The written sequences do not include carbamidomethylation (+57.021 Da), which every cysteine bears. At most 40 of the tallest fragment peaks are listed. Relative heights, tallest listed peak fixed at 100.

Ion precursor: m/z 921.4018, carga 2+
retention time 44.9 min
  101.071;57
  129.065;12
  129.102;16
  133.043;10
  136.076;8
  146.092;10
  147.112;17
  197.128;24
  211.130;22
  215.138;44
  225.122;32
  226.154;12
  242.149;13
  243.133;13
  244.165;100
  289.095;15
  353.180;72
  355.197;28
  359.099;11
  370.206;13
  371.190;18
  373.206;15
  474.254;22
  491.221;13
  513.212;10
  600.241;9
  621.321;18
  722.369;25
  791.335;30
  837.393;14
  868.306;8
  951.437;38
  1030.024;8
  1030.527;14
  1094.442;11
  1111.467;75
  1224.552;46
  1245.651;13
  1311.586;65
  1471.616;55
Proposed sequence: ELQCSLCNDTFTEPK
Assignment confidence: very high
Explained intensity: 85%; Residues whose order the peaks leave open: E1-L2
Ion assignments: {"101.071": "immonium Q", "129.102": "y1-H2O+", "133.043": "immonium C(cam)", "147.112": "y1+", "215.138": "a2+", "225.122": "b2-H2O+", "226.154": "y2-H2O+", "242.149": "int LQ", "243.133": "b2+", "244.165": "y2+", "289.095": "int QC", "353.180": "b3-H2O+", "355.197": "y3-H2O+", "371.190": "b3+", "373.206": "y3+", "474.254": "y4+", "513.212": "b4-H2O+", "600.241": "b5-H2O+", "621.321": "y5+", "722.369": "y6+", "791.335": "y13-H2O++", "837.393": "y7+", "951.437": "y8+", "1094.442": "y9-NH3+", "1111.467": "y9+", "1224.552": "y10+", "1311.586": "y11+", "1471.616": "y12+"}

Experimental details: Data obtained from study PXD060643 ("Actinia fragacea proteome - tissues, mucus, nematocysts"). Organism(s): Actinia fragacea. The sample: material: nematocysts; extract: SDT buffer protein extract, trypsin digest. Proteins were cut into peptides with trypsin. Instrument for these spectra: Q Exactive HF.